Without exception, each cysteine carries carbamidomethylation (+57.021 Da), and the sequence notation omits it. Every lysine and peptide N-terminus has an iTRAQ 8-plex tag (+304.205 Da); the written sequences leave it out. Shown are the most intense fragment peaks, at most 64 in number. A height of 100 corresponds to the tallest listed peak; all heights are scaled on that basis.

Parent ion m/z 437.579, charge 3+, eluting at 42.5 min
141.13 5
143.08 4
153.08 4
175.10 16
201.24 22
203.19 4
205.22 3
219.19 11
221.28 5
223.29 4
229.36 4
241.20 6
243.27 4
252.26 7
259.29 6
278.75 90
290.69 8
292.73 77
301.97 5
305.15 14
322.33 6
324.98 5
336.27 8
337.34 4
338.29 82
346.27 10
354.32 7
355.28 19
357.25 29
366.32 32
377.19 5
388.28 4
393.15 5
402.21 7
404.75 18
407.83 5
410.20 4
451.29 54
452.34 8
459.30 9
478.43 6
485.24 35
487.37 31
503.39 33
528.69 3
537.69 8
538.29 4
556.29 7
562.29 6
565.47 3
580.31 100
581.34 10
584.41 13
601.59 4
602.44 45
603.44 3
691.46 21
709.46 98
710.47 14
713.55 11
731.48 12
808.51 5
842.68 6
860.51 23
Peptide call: PTVEELYR (99%)
Elemental formula: C52[13C]7H95N14[15N]O18
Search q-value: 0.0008
Precursor neutral mass: 1309.715 Da
Fragment annotation: {"580.31": "y4+", "709.46": "y5+", "338.29": "y2+", "451.29": "y3+", "602.44": "b3+", "503.39": "b2+", "366.32": "b4++", "487.37": "b6++", "357.25": "b4-H2O++", "860.51": "b5+", "355.28": "y5++", "404.75": "y6++", "175.10": "y1+", "710.47": "y5+ isotope", "584.41": "b3-H2O+", "731.48": "b4+", "713.55": "b4-H2O+", "346.27": "y5-H2O++", "581.34": "y4+ isotope", "290.69": "y4++", "452.34": "y3+ isotope", "808.51": "y6+", "603.44": "b3+ isotope"}

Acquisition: Taxonomy: Rattus rattus. Sample details: material: INS-1E insulinoma cells; strain: INS-1E. Protein cleavage by trypsin. How were the spectra acquired? On LTQ Orbitrap Velos, using CID. The fragment scans are low resolution (about ±0.5 m/z).